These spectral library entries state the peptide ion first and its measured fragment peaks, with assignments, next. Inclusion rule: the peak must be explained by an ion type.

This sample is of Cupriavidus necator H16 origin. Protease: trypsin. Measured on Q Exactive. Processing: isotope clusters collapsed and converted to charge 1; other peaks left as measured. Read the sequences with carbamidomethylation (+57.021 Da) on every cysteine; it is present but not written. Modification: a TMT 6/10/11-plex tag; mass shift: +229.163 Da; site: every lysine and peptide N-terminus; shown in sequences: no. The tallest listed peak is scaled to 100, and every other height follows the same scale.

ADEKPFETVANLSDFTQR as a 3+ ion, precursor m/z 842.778
• 101.072/3 <imm Q>
• 112.088/3 <imm R-NH3>
• 120.082/7 <imm F>
• 175.120/12 <y(1)>
• 230.171/27 <whole tag>
• 273.214/2 <a(1)>
• 286.152/4 <y(2)-NH3>
• 301.209/2 <b(1)>
• 416.236/13 <b(2)>
• 545.279/4 <b(3)>
• 551.295/21 <y(4)>
• 753.354/4 <y(6)>
• 773.932/5 <b(10)++>
• 774.441/6 <b(10)++ iso1>
• 866.437/2 <y(7)>
• 874.544/5 <a(4)>
• 902.539/12 <b(4)>
• 980.479/6 <y(8)>
• 1051.518/11 <y(9)>
• 1118.669/6 <a(6)>
• 1146.662/5 <b(6)>
• 1150.585/4 <y(10)>
• 1247.708/5 <a(7)>
• 1251.634/6 <y(11)>
• 1275.703/17 <b(7)>
• 1348.756/5 <a(8)>
• 1358.740/8 <b(8)-H2O>
• 1376.750/14 <b(8)>
• 1447.824/6 <a(9)>
• 1457.805/3 <b(9)-H2O>
• 1475.820/11 <b(9)>
• 1624.798/9 <y(14)>
• 1660.898/14 <b(11)>
• 1773.987/4 <b(12)>
• 1958.014/2 <b(14)-H2O>
• 1976.043/9 <b(14)>
• 1982.057/4 <y(15)>
• 2111.101/6 <y(16)>
• 2226.124/3 <y(17)>
• 2526.330/100 <parent>
Confidence: secure

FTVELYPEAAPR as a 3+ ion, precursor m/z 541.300
• 102.056/10 <imm E>
• 112.088/7 <imm R-NH3>
• 120.082/45 <imm F>
• 136.077/100 <imm Y>
• 158.094/8 <y(1)-NH3>
• 175.120/40 <y(1)>
• 230.172/65 <whole tag>
• 255.148/22 <y(2)-NH3>
• 272.173/6 <y(2)>
• 298.142/13 <PEA internal>
• 343.213/5 <y(3)>
• 377.241/11 <b(1)>
• 414.249/34 <y(4)>
• 478.289/19 <b(2)>
• 543.291/23 <y(5)>
• 577.358/17 <b(3)>
• 640.344/77 <y(6)>
• 678.405/11 <a(4)>
• 706.400/83 <b(4)>
• 819.485/30 <b(5)>
Confidence: secure

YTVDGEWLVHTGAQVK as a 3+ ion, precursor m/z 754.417
• 101.072/4 <imm Q>
• 102.056/5 <imm E>
• 110.072/100 <imm H>
• 136.076/6 <imm Y>
• 159.093/77 <imm W>
• 230.171/55 <whole tag>
• 237.136/10 <VH internal>
• 239.115/13 <HT internal>
• 358.267/8 <y(1)-H2O>
• 365.240/5 <a(1)>
• 376.277/48 <y(1)>
• 393.235/11 <b(1)>
• 475.346/20 <y(2)>
• 494.283/9 <b(2)>
• 586.378/4 <y(3)-NH3>
• 593.351/9 <b(3)>
• 674.442/11 <y(4)>
• 708.378/30 <b(4)>
• 731.463/46 <y(5)>
• 765.400/7 <b(5)>
• 832.511/47 <y(6)>
• 866.447/11 <a(6)>
• 894.442/83 <b(6)>
• 951.560/35 <y(7)-H2O>
• 969.570/43 <y(7)>
• 1050.629/4 <y(8)-H2O>
• 1052.527/13 <a(7)>
• 1068.639/9 <y(8)>
• 1080.522/55 <b(7)>
• 1165.609/5 <a(8)>
• 1193.607/34 <b(8)>
• 1292.674/22 <b(9)>
• 1429.732/4 <b(10)>
• 1530.789/6 <b(11)>
Confidence: secure